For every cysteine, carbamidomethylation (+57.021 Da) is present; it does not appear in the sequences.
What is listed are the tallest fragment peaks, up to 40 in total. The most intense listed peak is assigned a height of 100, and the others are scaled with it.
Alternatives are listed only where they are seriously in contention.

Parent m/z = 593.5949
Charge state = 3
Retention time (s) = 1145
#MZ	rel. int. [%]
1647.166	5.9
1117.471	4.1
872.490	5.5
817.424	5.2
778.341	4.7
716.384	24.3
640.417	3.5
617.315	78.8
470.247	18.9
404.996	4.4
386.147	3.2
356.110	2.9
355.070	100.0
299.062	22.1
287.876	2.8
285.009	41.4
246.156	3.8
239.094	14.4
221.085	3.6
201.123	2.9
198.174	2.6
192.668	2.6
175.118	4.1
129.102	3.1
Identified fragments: 175.12: y_1 +R | 246.16: y_2 +A | 470.25: y_4 +SH | 617.32: y_5 +F | 716.38: y_6 +V | 817.42: y_7 +T | 386.15: b_3 +CPQ
Possible sequences:
1. CPQCSTNNTVFSHAR	99%
Modified residues: only the fixed ones; Formula: C71H111N25O25S2; Monoisotopic mass: 1777.7624 Da; Error: +0.2 ppm; Share of listed intensity explained: 38%; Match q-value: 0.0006; Protein match: 40S ribosomal protein S27 (GSPATT00025430001, A0BS60); Taxon: Paramecium tetraurelia; Precursor neutral mass: 1777.763 Da

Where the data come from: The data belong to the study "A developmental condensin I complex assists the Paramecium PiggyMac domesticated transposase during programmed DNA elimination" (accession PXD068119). organism=Paramecium tetraurelia. Protease used: trypsin. Data acquired on timsTOF Pro 2.